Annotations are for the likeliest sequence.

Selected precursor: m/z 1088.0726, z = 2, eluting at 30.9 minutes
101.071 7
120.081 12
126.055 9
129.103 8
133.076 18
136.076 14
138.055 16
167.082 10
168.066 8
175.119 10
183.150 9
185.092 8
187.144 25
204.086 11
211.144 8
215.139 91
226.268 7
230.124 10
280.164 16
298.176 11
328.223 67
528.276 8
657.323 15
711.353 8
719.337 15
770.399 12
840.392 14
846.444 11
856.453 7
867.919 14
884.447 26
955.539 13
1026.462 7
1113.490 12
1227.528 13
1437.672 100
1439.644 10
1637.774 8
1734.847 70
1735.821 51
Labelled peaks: 175.119 (y1 +R), 711.353 (y5), 840.392 (y6 +E), 1026.462 (y8 +AD), 1113.490 (y9 +S), 1227.528 (y10 +N), 1437.672 (y12 +PL), 719.337 (y12^2+), 1637.774 (y14 +SL), 1734.847 (y15 +P), 867.919 (y15^2+), 215.139 (b2 +TL), 328.223 (b3 +I), 187.144 (a2), 167.082 (internal PS-H2O), 183.150 (internal LP-CO), 185.092 (internal PS), 211.144 (internal LP), 280.164 (internal LPS-H2O), 298.176 (internal LPS), 136.076 (immonium Y)
Suggested sequence: TLILPSLPLNSADEMYELR
Posterior probability: 0.99
PTMs: none
Calculated monoisotopic mass: 2174.1293 Da
Precursor mass error: +0.6 ppm
Explained intensity: 67%
Bond coverage: 11 of 18
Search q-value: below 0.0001
Neutral mass: 2174.131 Da

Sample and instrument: The peptides come from proteins digested with trypsin. MS instrument: Orbitrap Exploris 480.